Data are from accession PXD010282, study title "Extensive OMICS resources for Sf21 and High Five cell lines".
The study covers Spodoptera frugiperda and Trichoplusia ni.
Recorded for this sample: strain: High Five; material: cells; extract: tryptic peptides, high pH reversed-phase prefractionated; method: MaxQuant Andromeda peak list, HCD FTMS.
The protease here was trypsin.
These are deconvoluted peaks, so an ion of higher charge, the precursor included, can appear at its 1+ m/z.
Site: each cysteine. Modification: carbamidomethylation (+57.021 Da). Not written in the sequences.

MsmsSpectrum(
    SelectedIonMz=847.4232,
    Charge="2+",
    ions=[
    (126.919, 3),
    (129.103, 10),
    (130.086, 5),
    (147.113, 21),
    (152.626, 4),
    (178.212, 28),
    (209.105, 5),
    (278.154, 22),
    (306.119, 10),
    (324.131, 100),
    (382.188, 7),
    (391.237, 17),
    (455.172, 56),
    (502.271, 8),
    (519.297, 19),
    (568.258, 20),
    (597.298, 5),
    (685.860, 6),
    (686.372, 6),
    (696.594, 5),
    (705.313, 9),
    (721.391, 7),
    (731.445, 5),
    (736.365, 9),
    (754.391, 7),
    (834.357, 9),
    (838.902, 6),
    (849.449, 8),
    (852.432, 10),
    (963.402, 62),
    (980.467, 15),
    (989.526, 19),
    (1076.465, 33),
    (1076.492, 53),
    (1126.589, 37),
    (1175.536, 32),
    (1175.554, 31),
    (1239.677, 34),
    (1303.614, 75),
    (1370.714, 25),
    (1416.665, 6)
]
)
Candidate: DAHMIHEELVQLMK
Est. probability: 0.99
Calculated monoisotopic mass: 1692.8327 Da
Matched intensity: 79%
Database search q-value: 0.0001
Observed mass: 1692.832 Da
Order not fixed by the main ion series: D1-A2
Peak annotations:
129.103 → y1-H2O
130.086 → y1-NH3
147.113 → y1
209.105 → internal AH
278.154 → y2
306.119 → b3-H2O
324.131 → b3
391.237 → y3
455.172 → b4
502.271 → y4-NH3
519.297 → y4
568.258 → b5
685.860 → y11^2
705.313 → b6
731.445 → y6
754.391 → y12^2
834.357 → b7
838.902 → parent-NH3^2
963.402 → b8
989.526 → y8
1076.492 → b9
1126.589 → y9
1175.554 → b10
1239.677 → y10
1303.614 → b11
1370.714 → y11